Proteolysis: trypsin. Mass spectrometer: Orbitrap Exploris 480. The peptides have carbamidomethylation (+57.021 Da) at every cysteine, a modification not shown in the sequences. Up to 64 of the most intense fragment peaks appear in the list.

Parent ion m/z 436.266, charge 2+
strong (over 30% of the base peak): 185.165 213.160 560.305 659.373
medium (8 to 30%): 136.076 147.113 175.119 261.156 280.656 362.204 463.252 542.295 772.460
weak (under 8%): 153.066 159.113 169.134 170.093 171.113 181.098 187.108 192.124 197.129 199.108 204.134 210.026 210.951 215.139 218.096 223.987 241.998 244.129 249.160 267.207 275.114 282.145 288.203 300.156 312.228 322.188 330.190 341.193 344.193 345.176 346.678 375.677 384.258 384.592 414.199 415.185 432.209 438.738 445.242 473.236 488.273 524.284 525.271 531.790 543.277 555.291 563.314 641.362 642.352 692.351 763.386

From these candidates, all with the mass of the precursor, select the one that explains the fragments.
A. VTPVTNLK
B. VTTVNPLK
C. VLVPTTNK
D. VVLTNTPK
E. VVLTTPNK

Option C. Matched b and y ions stand at 2 for A, 2 for B, 11 for C, 5 for D and 6 for E.

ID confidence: 99%
Identified fragments: 147.113 y1+, 169.134 int. VP-CO, 171.113 int. PT-CO, 181.098 int. PT-H2O, 185.165 a2+, 197.129 int. VP, 199.108 int. PT, 213.160 b2+, 244.129 y2-NH3+, 261.156 y2+, 280.656 y5++, 282.145 int. PTT-H2O, 300.156 int. PTT, 312.228 b3+, 330.190 y6++, 344.193 y3-H2O+, 345.176 y3-NH3+, 362.204 y3+, 414.199 int. PTTN, 445.242 y4-H2O+, 463.252 y4+, 542.295 y5-H2O+, 543.277 y5-NH3+, 560.305 y5+, 641.362 y6-H2O+, 642.352 y6-NH3+, 659.373 y6+, 772.460 y7+